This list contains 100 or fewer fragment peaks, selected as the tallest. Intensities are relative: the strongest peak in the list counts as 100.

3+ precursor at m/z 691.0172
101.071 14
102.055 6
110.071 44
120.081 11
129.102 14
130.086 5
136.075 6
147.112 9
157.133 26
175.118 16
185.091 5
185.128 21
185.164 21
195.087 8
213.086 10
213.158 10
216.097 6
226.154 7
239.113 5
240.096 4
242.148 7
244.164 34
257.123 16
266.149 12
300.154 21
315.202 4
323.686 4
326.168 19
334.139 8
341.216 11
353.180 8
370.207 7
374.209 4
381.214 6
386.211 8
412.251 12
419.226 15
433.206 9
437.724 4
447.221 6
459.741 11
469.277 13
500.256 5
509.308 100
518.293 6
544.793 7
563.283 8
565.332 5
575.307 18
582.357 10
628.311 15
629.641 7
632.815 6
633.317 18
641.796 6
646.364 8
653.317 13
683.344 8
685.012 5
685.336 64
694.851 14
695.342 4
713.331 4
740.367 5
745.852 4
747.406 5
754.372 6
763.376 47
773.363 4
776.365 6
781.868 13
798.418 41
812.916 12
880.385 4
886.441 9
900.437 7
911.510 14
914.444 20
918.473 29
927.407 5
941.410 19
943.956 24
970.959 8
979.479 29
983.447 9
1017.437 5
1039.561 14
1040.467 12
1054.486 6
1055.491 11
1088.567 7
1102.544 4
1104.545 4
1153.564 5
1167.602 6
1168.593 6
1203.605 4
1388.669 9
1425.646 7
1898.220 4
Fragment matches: y1 +K (147.112), y2 +P (244.164), y3 +A (315.202), y4 +P (412.251), y5 +P (509.308), y6 +H (646.364), y6++ (323.686), y7 +T (747.406), y7++ (374.209), y9 +GN (918.473), y9++ (459.741), y11 +GL (1088.567), y11++ (544.793), y12 +D (1203.605), y14 +GQ (1388.669), y14++ (694.851), y15++ +H (763.376), y16++ +V (812.916), y17++ +F (886.441), y18++ +D (943.956), y18+++ (629.641), y19++ +A (979.479), y19+++ (653.317), b2 +IA (185.128), b3 +D (300.154), b4 +F (447.221), b6 +VH (683.344), b7 +G (740.367), b9 +QD (983.447), b10 +G (1040.467), b11 +L (1153.564), b14++ +GNT (713.331), b15++ +H (781.868), b18++ +PPA (914.444), y1-H2O (129.102), y1-NH3 (130.086), y2-H2O (226.154), y15-H2O++ (754.372), y19-NH3++ (970.959), b15-NH3++ (773.363), a2 (157.133), a4 (419.226), prec-H2O+++ (685.012), prec-NH3+++ (685.336), int HG (195.087), int NT (216.097), int TH (239.113), int PPA (266.149), int ADF (334.139), int ADFV (433.206), imm Q (101.071), imm H (110.071), imm F (120.081)
Proposed peptide: IADFVHGQDGLGNTHPPAPK 0.99
Molecular formula: C92H139N27O28 | Precursor error: +0.7 ppm | Share of listed intensity explained: 64% | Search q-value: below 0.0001 | Protein match: Inosine/uridine-preferring nucleoside hydrolase domain-containing protein (AXG93_1618s1080, A0A176VMU2) | Organism: Marchantia polymorpha | Observed mass: 2070.030 Da

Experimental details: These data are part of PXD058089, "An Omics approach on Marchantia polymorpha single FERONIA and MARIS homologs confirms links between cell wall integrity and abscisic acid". The sample was prepared from Marchantia polymorpha. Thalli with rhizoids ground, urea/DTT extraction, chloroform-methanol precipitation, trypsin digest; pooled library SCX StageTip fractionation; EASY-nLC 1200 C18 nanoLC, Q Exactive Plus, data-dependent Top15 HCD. Sample details: run type: fraction series; material: thallus with rhizoids; pooled conditions: Tak-1, Tak-2, Mpfer-1, Mpmri-1; extract: strong cation exchange fractionation; fraction: SCX fraction 8. Protease used: trypsin. The instrument was Q Exactive Plus, and the fragmentation method was HCD.